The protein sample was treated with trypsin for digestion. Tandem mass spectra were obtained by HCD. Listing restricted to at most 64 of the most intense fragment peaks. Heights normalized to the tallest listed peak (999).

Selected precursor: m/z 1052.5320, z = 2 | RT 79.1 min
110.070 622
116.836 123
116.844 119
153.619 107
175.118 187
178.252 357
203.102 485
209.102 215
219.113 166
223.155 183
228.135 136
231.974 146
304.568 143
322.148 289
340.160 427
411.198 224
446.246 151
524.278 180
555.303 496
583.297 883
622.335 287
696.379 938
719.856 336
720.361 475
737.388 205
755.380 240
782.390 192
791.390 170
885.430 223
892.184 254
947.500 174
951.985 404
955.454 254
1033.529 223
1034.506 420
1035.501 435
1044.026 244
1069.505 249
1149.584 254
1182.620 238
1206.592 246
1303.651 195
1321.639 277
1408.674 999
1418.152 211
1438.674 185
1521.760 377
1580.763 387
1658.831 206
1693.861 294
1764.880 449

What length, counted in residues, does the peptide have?
22 residues in total.

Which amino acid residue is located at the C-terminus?
The residue is serine (S).

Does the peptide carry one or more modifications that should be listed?
No, nothing to report.

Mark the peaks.
203.102 → y2 +PS
340.160 → y3 +H
411.198 → y4 +A
524.278 → y5 +I
737.388 → y8 +AAA
1149.584 → y13
1321.639 → y15 +GD
1408.674 → y16 +S
1521.760 → y17 +I
1658.831 → y18 +H
219.113 → b2 +FA
446.246 → b4 +VQ
583.297 → b5 +H
696.379 → b6 +I
955.454 → b9 +SGD
1069.505 → b11 +GG
719.856 → b15 2+
755.380 → b16 2+ +A
1580.763 → b17 +A
1693.861 → b18 +I
1764.880 → b19 +A
322.148 → y3-H2O
1303.651 → y15-H2O
885.430 → y19-NH3 2+
782.390 → b17-NH3 2+
555.303 → a5
1044.026 → prec-NH3 2+
209.102 → internal-AH
228.135 → internal-VQ
110.070 → immonium H
720.361 → b15 2+ M+1

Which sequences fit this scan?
{"FAVQHISGDGGLANAAAIAHPS": "99%"}

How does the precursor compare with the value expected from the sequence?
theoretical_mz=1052.5322; error=-0.1 ppm.

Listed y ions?
y2, y3, y4, y5, y8, y13, y15, y16, y17 and y18.

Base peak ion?
That peak, m/z 1408.674, is y16: the last 16 residues (SGDGGLANAAAIAHPS), charge 1+.

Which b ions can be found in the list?
b2, b4, b5, b6, b9, b11, b15, b16, b17, b18 and b19.